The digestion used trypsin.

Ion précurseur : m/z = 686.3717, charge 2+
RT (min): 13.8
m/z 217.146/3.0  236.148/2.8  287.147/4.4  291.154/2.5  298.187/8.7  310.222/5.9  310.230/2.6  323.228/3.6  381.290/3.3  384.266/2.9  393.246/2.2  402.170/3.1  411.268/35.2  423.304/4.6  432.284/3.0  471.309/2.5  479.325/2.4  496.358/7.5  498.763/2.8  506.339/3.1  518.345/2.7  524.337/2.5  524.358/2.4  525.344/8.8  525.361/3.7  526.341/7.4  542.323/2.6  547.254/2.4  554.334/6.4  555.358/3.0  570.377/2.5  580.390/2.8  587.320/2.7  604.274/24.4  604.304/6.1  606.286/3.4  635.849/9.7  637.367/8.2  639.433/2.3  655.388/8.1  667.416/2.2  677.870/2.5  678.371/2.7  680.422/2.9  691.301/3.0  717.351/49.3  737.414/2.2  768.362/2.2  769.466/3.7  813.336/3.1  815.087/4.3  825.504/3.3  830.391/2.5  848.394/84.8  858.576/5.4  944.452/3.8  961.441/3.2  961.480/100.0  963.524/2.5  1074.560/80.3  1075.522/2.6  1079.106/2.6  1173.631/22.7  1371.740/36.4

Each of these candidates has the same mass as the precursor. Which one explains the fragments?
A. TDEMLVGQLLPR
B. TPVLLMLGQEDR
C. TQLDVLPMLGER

Answer: B
Matches among the b and y ions: 1 for A, 13 for B and 1 for C.

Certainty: 99%
Fragment matches: 961.480 y8, 848.394 y7, 1074.560 y9, 717.351 y6, 1371.740 precursor, 411.268 b4, 604.274 y5, 1173.631 y10, 635.849 y11²⁺, 637.367 b6-H2O, 655.388 b6, 944.452 y8-NH3, 825.504 b8, 506.339 b5-H2O, 587.320 y10²⁺, 524.337 b5, 830.391 y7-H2O, 547.254 y4, 393.246 b4-H2O